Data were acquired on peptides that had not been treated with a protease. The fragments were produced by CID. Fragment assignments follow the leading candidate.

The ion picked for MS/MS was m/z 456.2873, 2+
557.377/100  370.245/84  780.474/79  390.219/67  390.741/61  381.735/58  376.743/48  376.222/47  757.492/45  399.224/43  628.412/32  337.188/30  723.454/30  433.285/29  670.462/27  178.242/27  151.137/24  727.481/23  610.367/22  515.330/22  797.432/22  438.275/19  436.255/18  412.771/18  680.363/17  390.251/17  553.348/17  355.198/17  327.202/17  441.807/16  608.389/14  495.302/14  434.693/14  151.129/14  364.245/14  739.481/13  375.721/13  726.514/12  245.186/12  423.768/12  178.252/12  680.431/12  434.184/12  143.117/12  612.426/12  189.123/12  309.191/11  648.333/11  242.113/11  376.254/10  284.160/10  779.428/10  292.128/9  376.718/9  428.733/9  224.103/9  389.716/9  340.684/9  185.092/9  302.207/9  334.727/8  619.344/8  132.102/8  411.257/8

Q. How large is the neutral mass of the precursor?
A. Subtract 1.00728 from the m/z and multiply the result by 2: 910.560 Da.

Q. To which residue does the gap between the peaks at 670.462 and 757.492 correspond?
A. Observed difference: 87.030. Matching residue: serine (S). Residue mass: 87.032.

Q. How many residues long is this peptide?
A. The peptide is 9 residues long.

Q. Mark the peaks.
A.
y1+: 132.102
int PS: 185.092
b3-H2O+: 224.103
b3+: 242.113
y2+: 245.186
y3+: 302.207
a4+: 327.202
b4-H2O+: 337.188
b4+: 355.198
y7-H2O++: 370.245
b8-H2O++: 381.735
b8++: 390.741
b5-H2O+: 436.255
int PSLVR: 553.348
y5+: 557.377
b6+: 610.367
y6+: 670.462
y7-H2O+: 739.481
y7+: 757.492
b8+: 780.474

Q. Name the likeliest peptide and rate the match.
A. GPSLVRGLL
Confidence: 98%

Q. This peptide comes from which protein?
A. Transmembrane protein 201 (TMEM201, Q5SNT2), residues 638 to 646.

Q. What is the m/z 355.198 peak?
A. The peak at m/z 355.198 comes from b4+, that is, the first 4 residues (GPSL), charge 1+.

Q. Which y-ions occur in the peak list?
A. y1, y2, y3, y5, y6 and y7.